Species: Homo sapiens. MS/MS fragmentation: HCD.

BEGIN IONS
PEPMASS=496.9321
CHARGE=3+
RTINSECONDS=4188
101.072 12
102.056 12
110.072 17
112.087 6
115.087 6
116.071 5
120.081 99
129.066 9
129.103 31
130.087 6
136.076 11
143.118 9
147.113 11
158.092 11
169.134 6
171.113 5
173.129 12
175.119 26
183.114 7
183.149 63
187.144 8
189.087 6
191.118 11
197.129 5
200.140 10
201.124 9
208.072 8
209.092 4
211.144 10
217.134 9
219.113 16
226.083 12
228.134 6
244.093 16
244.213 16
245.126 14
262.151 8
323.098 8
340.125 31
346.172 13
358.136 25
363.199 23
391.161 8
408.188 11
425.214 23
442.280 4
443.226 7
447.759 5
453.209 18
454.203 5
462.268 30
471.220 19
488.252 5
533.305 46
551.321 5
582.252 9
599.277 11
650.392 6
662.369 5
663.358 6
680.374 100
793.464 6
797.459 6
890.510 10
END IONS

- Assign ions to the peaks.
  {"175.12": "y(1) +R", "262.15": "y(2) +S", "363.20": "y(3) +T", "462.27": "y(4) +V", "533.31": "y(5) +A", "680.37": "y(6) +F", "793.46": "y(7) +I", "890.51": "y(8) +P", "244.09": "b(2) +EN", "358.14": "b(3) +N", "471.22": "b(4) +I", "599.28": "b(5) +Q", "158.09": "y(1)-NH3", "245.13": "y(2)-NH3", "346.17": "y(3)-NH3", "662.37": "y(6)-H2O", "226.08": "b(2)-H2O", "340.13": "b(3)-H2O", "453.21": "b(4)-H2O", "582.25": "b(5)-NH3", "102.06": "a(1)", "443.23": "a(4)", "143.12": "int. AV-CO", "171.11": "int. AV", "173.13": "int. VT-CO", "183.11": "int. VT-H2O", "183.15": "int. PI-CO", "189.09": "int. TS", "191.12": "int. FA-CO", "200.14": "int. NI-CO", "201.12": "int. VT", "211.14": "int. PI", "219.11": "int. FA", "228.13": "int. NI", "101.07": "imm. Q", "112.09": "imm. R-NH3", "120.08": "imm. F"}

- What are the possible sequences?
  ENNIQPIFAVTSR [99%]

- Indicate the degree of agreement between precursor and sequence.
  The deviation from the calculated m/z of 496.9317 is +0.8 ppm.